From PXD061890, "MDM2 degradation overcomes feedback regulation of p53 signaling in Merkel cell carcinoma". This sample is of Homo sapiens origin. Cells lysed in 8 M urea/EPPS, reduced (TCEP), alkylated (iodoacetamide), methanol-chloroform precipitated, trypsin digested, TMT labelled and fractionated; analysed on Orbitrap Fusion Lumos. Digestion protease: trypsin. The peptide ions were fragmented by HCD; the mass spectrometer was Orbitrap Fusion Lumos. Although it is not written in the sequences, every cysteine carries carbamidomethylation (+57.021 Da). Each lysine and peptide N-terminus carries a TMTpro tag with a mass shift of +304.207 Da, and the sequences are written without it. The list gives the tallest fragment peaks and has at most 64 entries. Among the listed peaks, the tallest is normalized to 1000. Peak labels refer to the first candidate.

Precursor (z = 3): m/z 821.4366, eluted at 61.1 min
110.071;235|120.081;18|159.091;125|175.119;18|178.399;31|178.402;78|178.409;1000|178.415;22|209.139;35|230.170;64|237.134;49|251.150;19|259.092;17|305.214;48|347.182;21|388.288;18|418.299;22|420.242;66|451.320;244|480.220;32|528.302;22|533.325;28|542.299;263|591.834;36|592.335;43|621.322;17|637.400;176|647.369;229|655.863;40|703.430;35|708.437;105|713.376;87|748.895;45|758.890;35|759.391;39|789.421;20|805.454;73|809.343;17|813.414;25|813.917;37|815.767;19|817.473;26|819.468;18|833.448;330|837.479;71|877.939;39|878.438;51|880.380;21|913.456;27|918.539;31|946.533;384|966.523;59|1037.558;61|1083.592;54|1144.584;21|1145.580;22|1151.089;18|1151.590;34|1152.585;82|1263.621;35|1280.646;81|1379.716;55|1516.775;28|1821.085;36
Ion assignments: 451.320 y1, 637.400 y2, 708.437 y3, 837.479 y4, 966.523 y5, 1037.558 y6, 1152.585 y7, 1280.646 y8, 1379.716 y9, 1516.775 y10, 758.890 y10++, 420.242 b1, 533.325 b2, 647.369 b3, 833.448 b4, 946.533 b5, 1083.592 b6, 542.299 b6++, 591.834 b7++, 655.863 b8++, 713.376 b9++, 748.895 b10++, 813.414 b11++, 877.939 b12++, 913.456 b13++, 819.468 y4-H2O, 1263.621 y8-NH3, 805.454 a4, 918.539 a5, 815.767 p-NH3+++, 209.139 internal-HV-CO, 237.134 internal-HV, 251.150 internal-IH, 259.092 internal-EE, 480.220 internal-HVQD, 110.071 immonium H, 159.091 immonium W, 305.214 whole tag, 592.335 b7++ M+1, 759.391 y10++ M+1, 813.917 b11++ M+1, 878.438 b12++ M+1
Leading candidate: DLNWIHVQDAEEAWK
How sure: firm
PTMs: only the fixed ones; Elemental formula: C100[13C]14H170N24[15N]4O32; Monoisotopic mass: 2461.2887 Da; Intensity explained: 69%; Precursor neutral mass: 2461.288 Da